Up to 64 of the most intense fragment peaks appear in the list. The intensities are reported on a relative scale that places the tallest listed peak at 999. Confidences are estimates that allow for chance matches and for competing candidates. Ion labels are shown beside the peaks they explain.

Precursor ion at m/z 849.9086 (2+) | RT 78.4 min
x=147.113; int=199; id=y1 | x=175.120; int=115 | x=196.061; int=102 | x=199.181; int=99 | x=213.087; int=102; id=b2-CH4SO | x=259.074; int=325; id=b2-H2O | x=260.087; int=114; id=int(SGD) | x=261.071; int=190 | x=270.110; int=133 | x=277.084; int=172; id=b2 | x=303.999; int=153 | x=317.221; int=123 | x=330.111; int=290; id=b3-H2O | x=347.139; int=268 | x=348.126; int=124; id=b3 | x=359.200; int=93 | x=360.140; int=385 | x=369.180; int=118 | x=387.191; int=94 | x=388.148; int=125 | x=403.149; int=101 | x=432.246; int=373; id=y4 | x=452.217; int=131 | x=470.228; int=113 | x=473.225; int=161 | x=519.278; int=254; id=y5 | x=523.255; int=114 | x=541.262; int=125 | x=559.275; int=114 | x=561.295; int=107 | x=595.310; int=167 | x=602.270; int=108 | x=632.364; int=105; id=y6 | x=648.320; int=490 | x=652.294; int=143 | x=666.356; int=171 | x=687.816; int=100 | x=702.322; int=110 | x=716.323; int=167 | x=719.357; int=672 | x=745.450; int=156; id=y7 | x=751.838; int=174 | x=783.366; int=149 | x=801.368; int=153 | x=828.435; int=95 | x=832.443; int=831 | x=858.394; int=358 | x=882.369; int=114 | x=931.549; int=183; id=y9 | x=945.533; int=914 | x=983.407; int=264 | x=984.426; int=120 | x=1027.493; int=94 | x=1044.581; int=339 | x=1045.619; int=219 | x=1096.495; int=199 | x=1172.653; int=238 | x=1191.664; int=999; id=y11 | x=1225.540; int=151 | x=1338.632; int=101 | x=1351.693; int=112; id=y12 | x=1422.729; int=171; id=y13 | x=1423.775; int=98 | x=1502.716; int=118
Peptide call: EM(ox)AC(cam)PYSVLISGDIK - 0.98
Formula: C73H119N17O25S2 | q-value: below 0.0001

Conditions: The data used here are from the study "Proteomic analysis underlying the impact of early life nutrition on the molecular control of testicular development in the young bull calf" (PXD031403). The sample was sourced from Bos taurus. For digestion, trypsin was used. Acquisition: HCD on Q Exactive.